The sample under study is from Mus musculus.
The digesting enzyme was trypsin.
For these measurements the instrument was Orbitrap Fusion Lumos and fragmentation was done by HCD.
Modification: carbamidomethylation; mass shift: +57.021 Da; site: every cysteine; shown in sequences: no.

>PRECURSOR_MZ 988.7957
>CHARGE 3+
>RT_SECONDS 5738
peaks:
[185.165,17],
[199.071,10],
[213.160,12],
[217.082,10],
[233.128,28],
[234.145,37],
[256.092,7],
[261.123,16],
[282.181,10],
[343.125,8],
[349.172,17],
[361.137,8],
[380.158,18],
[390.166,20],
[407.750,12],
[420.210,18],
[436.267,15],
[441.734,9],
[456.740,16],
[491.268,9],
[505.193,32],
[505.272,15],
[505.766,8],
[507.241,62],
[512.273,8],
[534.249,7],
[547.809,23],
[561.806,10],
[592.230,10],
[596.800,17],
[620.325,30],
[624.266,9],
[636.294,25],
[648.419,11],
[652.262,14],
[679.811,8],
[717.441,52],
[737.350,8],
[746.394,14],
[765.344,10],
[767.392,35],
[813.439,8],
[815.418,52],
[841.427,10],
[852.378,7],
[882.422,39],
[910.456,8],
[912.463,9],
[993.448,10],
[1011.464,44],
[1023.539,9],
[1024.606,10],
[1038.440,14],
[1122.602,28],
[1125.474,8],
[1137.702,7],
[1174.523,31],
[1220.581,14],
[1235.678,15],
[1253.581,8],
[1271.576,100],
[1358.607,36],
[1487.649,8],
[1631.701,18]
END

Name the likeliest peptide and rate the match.
VLS(+79.97)PLRS(+79.97)PPLLGSESPYEDFLSADSK
Assignment confidence: confident, 99%
Next best: none

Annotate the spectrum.
234.145 y2, 349.172 y3, 420.210 y4, 507.241 y5, 620.325 y6, 767.392 y7, 882.422 y8, 1011.464 y9, 1174.523 y10, 1271.576 y11, 636.294 y11^2+, 1358.607 y12, 679.811 y12^2+, 1487.649 y13, 1631.701 y15, 213.160 b2, 380.158 b3, 746.394 b6, 1220.581 b10, 993.448 y9-18, 1253.581 y11-18, 282.181 b3-98, 648.419 b6-98, 815.418 b7-98, 912.463 b8-98, 456.740 b8-98^2+, 1122.602 b10-98, 561.806 b10-98^2+, 1235.678 b11-98, 185.165 a2, 199.071 internal-SE-18, 217.082 internal-SE, 233.128 internal-PY-28, 261.123 internal-PY, 361.137 internal-GSES, 390.166 internal-PYE, 505.193 internal-PYED, 652.262 internal-PYEDF, 765.344 internal-PYEDFL

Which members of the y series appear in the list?
y2, y3, y4, y5, y6, y7, y8, y9, y10, y11, y12, y13 and y15.

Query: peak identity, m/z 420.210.
It is y4 at m/z 420.210: the last 4 residues (ADSK), charge 1+.